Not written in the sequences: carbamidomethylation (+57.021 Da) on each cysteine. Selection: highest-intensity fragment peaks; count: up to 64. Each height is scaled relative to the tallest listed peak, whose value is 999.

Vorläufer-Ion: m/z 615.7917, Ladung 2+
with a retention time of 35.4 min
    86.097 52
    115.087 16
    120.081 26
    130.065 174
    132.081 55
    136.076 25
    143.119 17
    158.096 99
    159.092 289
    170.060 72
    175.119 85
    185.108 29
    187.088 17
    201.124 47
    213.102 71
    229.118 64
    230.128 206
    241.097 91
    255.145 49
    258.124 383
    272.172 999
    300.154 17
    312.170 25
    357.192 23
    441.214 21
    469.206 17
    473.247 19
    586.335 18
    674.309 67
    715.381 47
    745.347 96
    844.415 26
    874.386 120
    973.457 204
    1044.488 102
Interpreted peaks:
  175.119 y1 +R
  272.172 y2 +P
  473.247 y4 +SN
  586.335 y5 +L
  715.381 y6 +E
  844.415 y7 +E
  973.457 y8 +E
  1044.488 y9 +A
  258.124 b2 +WA
  255.145 y2-NH3
  230.128 a2
  201.124 int LS
  86.097 imm(L/I)
  159.092 imm(W)
What it could be:
1) WAEEELSNPR - 99%
Backbone bonds with an ion: 8 of 9
Stretches of unproven order: S7-N8
Probable second peptide in the scan: WAVEAAESDPR [z=2] - b3 357.192, y6 674.309, y7 745.347, y8 874.386

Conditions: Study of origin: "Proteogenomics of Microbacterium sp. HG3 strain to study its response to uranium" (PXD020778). Biological source: Microbacterium sp. Enzyme used for proteolysis: trypsin. Analysis was carried out on Q Exactive HF.